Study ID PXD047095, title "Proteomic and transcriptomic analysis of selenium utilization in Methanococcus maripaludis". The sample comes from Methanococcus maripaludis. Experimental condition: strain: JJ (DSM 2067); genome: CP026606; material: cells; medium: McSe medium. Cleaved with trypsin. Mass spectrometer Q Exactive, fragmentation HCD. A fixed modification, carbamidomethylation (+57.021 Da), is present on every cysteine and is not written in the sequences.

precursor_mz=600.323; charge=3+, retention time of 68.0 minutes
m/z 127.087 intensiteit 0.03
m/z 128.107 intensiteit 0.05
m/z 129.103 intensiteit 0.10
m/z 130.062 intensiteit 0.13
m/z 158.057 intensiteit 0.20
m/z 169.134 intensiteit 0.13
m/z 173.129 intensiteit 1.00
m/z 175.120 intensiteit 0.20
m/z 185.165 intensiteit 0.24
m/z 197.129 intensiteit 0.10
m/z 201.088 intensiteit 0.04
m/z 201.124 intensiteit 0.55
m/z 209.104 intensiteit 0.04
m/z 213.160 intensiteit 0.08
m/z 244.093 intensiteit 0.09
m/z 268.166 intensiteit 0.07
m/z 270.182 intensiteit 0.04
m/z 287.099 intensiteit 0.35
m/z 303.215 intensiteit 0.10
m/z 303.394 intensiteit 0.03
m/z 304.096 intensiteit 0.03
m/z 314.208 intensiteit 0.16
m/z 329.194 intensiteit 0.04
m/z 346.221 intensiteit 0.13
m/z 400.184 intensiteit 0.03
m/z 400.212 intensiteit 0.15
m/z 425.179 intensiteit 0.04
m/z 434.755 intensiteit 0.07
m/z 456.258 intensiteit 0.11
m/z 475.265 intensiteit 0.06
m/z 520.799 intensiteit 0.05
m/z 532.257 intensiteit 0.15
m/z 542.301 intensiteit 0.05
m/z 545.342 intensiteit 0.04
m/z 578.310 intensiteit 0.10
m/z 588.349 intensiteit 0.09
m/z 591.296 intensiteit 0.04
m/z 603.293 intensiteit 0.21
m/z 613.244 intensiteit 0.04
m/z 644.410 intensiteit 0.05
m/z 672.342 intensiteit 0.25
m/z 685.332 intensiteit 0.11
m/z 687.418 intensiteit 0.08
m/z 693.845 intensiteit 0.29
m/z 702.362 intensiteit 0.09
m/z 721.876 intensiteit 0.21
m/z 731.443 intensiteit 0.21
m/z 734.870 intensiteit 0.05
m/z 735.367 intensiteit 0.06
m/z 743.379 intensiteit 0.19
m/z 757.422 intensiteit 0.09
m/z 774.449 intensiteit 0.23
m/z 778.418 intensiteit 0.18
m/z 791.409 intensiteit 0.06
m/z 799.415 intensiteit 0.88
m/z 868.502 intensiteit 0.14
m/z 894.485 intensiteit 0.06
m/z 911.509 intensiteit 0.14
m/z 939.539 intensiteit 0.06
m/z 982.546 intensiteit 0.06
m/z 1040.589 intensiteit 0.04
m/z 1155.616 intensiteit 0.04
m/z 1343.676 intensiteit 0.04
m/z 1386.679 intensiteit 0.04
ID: no confident match
Neutral mass: 1797.947 Da